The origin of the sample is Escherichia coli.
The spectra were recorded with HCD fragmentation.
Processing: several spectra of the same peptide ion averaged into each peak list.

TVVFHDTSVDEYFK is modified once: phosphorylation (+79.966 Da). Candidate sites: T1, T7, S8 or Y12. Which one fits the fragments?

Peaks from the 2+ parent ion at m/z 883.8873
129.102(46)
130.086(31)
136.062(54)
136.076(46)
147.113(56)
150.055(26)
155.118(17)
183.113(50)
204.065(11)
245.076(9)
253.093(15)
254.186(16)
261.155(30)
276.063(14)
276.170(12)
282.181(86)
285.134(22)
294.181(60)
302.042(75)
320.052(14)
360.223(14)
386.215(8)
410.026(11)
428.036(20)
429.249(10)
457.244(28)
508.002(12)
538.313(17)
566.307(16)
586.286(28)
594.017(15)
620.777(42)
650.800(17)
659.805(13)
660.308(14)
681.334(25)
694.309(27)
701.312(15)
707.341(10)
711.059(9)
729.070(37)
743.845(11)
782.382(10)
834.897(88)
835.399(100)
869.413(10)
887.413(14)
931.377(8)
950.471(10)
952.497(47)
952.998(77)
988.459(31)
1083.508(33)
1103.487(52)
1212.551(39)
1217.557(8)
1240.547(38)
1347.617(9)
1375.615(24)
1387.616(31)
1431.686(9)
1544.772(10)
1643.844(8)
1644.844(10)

ion(s): y10^2+ at 620.777, y9 at 1103.487 and y10 at 1240.547 | fits: T1 | does not fit: T7. For y10^2+ at 620.777, y9 at 1103.487 and y10 at 1240.547, T1 gives a match and placement on S8 gives none. A modification at T1 accounts for y10^2+ at 620.777, y9 at 1103.487 and y10 at 1240.547, whereas one at Y12 does not. The modified site is T1, giving T(ph)VVFHDTSVDEYFK.

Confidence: almost certain, 99%
Marked peaks:
m/z 129.10: y1-H2O
m/z 130.09: y1-NH3
m/z 136.08: imm(Y)
m/z 147.11: y1
m/z 183.11: b2-H3PO4
m/z 245.08: internal DE
m/z 253.09: a2
m/z 276.17: y2-H2O
m/z 282.18: b3-H3PO4
m/z 285.13: internal FH
m/z 294.18: y2
m/z 429.25: b4-H3PO4
m/z 457.24: y3
m/z 566.31: b5-H3PO4
m/z 586.29: y4
m/z 620.78: y10^2+
m/z 681.33: b6-H3PO4
m/z 694.31: y11^2+
m/z 701.31: y5
m/z 743.85: y12^2+
m/z 782.38: b7-H3PO4
m/z 834.90: parent-H3PO4^2+
m/z 835.40: parent-H3PO4^2+ iso1
m/z 869.41: b8-H3PO4
m/z 887.41: y7
m/z 988.46: y8
m/z 1083.51: b10-H3PO4
m/z 1103.49: y9
m/z 1212.55: b11-H3PO4
m/z 1240.55: y10
m/z 1375.62: b12-H3PO4
m/z 1387.62: y11